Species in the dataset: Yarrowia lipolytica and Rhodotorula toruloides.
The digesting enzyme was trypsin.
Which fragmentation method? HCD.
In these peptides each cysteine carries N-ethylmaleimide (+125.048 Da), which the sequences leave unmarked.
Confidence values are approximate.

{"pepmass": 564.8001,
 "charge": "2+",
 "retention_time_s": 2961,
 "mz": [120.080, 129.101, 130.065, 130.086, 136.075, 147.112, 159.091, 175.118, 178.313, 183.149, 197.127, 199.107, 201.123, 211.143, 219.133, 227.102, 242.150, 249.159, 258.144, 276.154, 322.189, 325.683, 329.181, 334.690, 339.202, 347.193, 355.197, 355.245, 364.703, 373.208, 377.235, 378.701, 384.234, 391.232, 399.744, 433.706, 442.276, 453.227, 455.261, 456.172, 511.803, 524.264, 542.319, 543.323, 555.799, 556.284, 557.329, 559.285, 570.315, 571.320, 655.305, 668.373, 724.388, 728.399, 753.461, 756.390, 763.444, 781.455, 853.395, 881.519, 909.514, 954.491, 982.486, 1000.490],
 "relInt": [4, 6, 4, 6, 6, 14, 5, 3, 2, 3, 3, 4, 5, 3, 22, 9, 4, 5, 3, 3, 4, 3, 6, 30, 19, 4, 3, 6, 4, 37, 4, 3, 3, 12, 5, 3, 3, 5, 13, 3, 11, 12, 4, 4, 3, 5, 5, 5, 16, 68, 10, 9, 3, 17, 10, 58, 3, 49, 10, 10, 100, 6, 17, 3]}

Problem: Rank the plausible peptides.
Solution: RNLWWPEK - 0.98

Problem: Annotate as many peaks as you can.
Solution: 147.112 y1+ | 276.154 y2+ | 373.208 y3+ | 559.285 y4+ | 384.234 b3+ | 570.315 b4+ | 756.390 b5+ | 378.701 b5++ | 982.486 b7+ | 129.101 y1-H2O+ | 130.086 y1-NH3+ | 258.144 y2-H2O+ | 355.197 y3-H2O+ | 542.319 a4+ | 728.399 a5+ | 954.491 a7+ | 555.799 precursor-H2O++ | 556.284 precursor-NH3++ | 159.091 imm W

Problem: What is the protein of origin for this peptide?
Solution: CN hydrolase domain-containing protein (FGENESH: predicted gene_6.313, A0A0K3CG80, Rhodotorula toruloides), residues 179 to 186; the same sequence is also encoded elsewhere (other genes: 2).

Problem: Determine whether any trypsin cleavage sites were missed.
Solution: Yes: after R1 (1 in all).

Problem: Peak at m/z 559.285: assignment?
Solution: The peak at m/z 559.285 is y4+: the last 4 residues (WPEK), charge 1+.

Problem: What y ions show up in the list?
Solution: y1, y2, y3 and y4.